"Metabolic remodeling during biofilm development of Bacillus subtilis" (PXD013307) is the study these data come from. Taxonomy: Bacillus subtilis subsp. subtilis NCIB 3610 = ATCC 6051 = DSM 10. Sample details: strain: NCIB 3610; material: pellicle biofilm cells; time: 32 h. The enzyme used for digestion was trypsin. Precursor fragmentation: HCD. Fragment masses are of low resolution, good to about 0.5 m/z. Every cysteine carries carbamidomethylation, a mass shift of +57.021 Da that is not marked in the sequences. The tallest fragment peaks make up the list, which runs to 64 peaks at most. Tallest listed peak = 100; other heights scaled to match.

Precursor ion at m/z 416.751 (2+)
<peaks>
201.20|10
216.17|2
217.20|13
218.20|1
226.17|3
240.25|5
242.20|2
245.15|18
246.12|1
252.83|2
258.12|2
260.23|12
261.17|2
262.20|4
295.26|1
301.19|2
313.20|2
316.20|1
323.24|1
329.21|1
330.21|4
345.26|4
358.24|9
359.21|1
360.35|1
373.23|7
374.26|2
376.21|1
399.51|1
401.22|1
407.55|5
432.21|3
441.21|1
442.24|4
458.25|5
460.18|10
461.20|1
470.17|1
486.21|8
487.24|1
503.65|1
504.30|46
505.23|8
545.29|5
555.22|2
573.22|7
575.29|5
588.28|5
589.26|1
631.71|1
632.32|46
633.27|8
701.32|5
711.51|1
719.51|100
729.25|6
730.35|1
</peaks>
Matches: {"LSGAPFIK": 0.99}
Mods: none | Backbone bonds with an ion: 5 of 7 | From protein: ATP-dependent protease ATPase subunit ClpY (clpY, P39778) | Location: 75-82 | Organism: Bacillus subtilis | Neutral mass: 831.487 Da
Fragment assignments: b2 = 201.20, b3-H2O = 240.25, y2-H2O = 242.20, b3 = 258.12, y2 = 260.23, y4 = 504.30, y4 13C = 505.23, a6 = 545.29, b6 = 573.22, y5 = 575.29, y6 = 632.32, y6 13C = 633.27, y7-H2O = 701.32, y7 = 719.51